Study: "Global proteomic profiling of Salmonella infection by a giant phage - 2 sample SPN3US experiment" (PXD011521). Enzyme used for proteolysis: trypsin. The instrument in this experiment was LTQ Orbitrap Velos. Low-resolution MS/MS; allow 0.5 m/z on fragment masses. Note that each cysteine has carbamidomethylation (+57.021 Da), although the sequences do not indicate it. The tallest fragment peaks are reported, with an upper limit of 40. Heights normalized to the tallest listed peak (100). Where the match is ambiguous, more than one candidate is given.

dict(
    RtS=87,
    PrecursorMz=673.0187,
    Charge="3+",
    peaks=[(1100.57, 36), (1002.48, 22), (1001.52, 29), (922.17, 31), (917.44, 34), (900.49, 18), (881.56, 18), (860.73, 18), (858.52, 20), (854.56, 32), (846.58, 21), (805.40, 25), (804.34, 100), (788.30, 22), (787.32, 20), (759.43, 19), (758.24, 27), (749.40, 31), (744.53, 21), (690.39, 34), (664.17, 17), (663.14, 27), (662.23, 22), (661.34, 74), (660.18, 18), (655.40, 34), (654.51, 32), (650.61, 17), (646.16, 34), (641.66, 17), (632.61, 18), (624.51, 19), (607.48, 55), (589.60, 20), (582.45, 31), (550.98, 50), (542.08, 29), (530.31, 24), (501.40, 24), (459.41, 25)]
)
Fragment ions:
530.31: y(4)
690.39: y(5)
804.34: y(6)
917.44: y(7)
459.41: y(7)²⁺
582.45: y(9)²⁺
854.56: b(7)
1001.52: b(8)
501.40: b(8)²⁺
1100.57: b(9)
550.98: b(9)²⁺
607.48: b(10)²⁺
744.53: b(12)²⁺
922.17: b(15)²⁺
787.32: y(6)-NH3
655.40: b(11)-H2O²⁺
805.40: y(6) 13C
1002.48: b(8) 13C
Likeliest peptide: [Acetyl]-EKLDNLVFVINCNLQR [speculative]
Neutral mass: 2016.034 Da